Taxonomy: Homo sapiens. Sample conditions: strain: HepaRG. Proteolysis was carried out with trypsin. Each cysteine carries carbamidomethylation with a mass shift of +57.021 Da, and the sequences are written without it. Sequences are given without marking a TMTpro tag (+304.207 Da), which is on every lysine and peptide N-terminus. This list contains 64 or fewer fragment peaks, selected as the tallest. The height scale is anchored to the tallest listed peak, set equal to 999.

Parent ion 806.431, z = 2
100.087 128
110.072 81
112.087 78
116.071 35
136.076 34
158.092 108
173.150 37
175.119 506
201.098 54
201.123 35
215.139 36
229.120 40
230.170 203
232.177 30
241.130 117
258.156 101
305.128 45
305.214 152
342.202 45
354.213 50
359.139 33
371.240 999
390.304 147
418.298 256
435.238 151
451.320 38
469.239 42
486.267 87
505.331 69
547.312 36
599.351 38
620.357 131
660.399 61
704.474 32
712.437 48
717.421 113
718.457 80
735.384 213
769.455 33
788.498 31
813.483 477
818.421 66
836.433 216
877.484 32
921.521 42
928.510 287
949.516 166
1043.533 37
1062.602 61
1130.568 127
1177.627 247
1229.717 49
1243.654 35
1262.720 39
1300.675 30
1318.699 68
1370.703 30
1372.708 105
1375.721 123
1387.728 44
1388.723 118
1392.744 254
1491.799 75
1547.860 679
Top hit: LSDDTLLDIM(ox)R, probability 99%
Molecular formula: C62[13C]7H119N15[15N]2O24S
Monoisotopic mass: 1610.8510 Da
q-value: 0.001
Order not fixed by the main ion series: I9-M10
Interpreted peaks: 112.087 -> immonium R-NH3, 158.092 -> y1-NH3, 175.119 -> y1, 258.156 -> y2-CH4SO, 305.128 -> y2-NH3, 305.214 -> intact tag, 342.202 -> LLD internal, 371.240 -> y3-CH4SO, 390.304 -> a1, 418.298 -> b1, 435.238 -> y3, 486.267 -> y4-CH4SO, 505.331 -> b2, 599.351 -> y5-CH4SO, 620.357 -> b3, 712.437 -> y6-CH4SO, 735.384 -> b4, 813.483 -> y7-CH4SO, 818.421 -> b5-H2O, 836.433 -> b5, 877.484 -> y7, 921.521 -> a6, 928.510 -> y8-CH4SO, 949.516 -> b6, 1043.533 -> y9-CH4SO, 1062.602 -> b7, 1130.568 -> y10-CH4SO, 1177.627 -> b8